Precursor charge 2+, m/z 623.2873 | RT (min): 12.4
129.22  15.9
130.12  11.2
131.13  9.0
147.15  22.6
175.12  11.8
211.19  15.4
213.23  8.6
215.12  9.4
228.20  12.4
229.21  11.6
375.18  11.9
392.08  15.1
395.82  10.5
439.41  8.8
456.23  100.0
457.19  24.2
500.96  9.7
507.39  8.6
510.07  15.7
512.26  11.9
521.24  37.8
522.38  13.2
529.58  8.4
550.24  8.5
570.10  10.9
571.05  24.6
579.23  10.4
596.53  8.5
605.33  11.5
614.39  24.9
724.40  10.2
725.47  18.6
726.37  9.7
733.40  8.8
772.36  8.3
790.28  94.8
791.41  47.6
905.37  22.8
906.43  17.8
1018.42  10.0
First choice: ARIN(deam)GPDEC(cam)GR
Confidence: firm, 99%
Alternatives: n/a
Mods: deamidation on N4 and carbamidomethylation on C9; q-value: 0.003; Measured neutral mass: 1244.560 Da
Explained peaks:
| m/z | ion |
|---|---|
| 175.12 | y1+ |
| 211.19 | b2-NH3+ |
| 215.12 | y2-NH3+ |
| 228.20 | b2+ |
| 375.18 | y3-NH3+ |
| 392.08 | y3+ |
| 395.82 | y7++ |
| 456.23 | b4+ |
| 457.19 | b4+ M+1 |
| 521.24 | y4+ |
| 522.38 | y4+ M+1 |
| 614.39 | parent-H2O++ |
| 725.47 | b7+ |
| 726.37 | b7+ M+1 |
| 733.40 | y6+ |
| 772.36 | y7-H2O+ |
| 790.28 | y7+ |
| 791.41 | y7+ M+1 |
| 905.37 | y8+ |
| 1018.42 | y9+ |

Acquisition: Taxon: Sus scrofa domesticus. Recorded for this sample: strain: Duroc; material: seminal plasma extracellular vesicles; method: nano-LC C18, Orbitrap Fusion Lumos, positive mode, data-dependent acquisition. Proteins were subjected to digestion with trypsin. Frag. method: HCD. Fragment m/z values are accurate only to about 0.5.